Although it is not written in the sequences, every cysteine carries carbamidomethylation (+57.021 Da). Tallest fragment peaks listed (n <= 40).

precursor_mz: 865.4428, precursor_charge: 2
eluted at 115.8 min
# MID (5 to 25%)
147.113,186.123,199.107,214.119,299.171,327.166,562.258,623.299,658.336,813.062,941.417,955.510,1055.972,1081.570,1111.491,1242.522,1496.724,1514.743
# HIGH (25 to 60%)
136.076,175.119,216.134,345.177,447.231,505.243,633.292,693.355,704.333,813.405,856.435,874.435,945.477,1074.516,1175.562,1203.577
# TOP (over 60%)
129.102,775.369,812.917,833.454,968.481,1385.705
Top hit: SKT[Formyl]PLTEAVAAADSQGR
Certainty: very likely
Formula: C71H120N22O28 | Monoisotopic mass: 1728.8642 Da | Cleavages seen: 12 of 16 | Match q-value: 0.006 | Measured neutral mass: 1728.871 Da
Fragment ions:
775.369 → y8
1385.705 → y14
812.917 → y16-18(2+)
945.477 → y10
813.405 → y16-17(2+)
874.435 → y9
1175.562 → y12
704.333 → y7
1074.516 → y11
216.134 → b2
856.435 → b8
345.177 → b3
447.231 → y4
693.355 → y14(2+)
633.292 → y6
175.119 → y1
214.119 → int(AAA)
1496.724 → y15-18
955.510 → b9
1514.743 → y15
327.166 → b3-18
199.107 → b2-17
562.258 → y5

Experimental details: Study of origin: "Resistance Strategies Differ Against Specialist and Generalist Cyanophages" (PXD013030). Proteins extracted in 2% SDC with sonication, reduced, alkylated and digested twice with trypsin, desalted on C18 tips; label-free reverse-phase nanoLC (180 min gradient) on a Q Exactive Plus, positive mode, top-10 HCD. The sample: organism: Synechococcus; treatment: cyanophage infection. Cleavage enzyme: trypsin. Ions fragmented via HCD.